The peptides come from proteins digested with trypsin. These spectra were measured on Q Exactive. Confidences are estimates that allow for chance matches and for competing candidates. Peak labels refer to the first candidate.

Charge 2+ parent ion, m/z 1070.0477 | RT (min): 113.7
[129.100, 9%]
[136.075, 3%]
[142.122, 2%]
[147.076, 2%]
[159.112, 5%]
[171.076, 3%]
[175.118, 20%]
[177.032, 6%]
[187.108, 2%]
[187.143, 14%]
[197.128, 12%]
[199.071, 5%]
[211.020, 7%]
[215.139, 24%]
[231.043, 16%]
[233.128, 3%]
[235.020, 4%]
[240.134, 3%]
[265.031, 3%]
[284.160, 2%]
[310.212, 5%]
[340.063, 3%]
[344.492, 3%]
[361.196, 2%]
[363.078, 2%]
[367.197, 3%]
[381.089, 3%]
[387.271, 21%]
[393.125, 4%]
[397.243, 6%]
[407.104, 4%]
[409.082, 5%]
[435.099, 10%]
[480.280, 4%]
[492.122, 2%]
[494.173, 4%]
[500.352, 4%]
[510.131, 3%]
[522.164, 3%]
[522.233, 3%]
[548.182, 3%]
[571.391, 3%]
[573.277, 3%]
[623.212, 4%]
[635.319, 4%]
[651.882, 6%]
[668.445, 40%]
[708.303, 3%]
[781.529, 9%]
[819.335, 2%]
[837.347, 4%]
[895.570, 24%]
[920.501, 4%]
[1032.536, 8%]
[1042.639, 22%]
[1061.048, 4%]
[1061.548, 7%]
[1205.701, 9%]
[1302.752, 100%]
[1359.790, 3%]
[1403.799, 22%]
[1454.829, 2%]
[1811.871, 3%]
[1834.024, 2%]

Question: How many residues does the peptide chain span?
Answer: Residue count: 16.

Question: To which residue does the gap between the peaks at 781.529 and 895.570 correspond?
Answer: Measured gap 114.041 versus residue mass 114.043: a match to asparagine (N).

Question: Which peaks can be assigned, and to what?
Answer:
Imm-Y	136.075
y1	175.118
a2	187.143
b2-H2O	197.128
b2	215.139
b3-H2O	310.212
y3	387.271
int C(+305.07)T-H2O	492.122
int IC(+305.07)-CO	494.173
y4	500.352
int C(+305.07)T	510.131
int IC(+305.07)	522.164
int PYFN	522.233
y5	571.391
int TIC(+305.07)	623.212
int PYFNL	635.319
y11^2	651.882
y6	668.445
y7	781.529
b5-H2O	819.335
b5	837.347
y8	895.570
y9	1042.639
precursor-H2O^2	1061.048
precursor-H2O^2 M+1	1061.548
y10	1205.701
y11	1302.752
y12	1403.799
y13	1811.871

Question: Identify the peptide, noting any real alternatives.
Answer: LTIC(+305.07)TPYFNLPAILVR (prob. 0.90)

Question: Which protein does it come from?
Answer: CDP-diacylglycerol--serine O-phosphatidyltransferase PssA (pssA, P23830, Escherichia coli), residues 267 to 282.

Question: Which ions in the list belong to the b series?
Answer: b2 and b5.

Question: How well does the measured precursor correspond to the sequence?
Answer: The theoretical m/z is 1070.0525, which gives an error of -4.5 ppm.

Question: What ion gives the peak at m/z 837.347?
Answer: The ion b5 accounts for m/z 837.347: the first 5 residues (LTICT), charge 1+.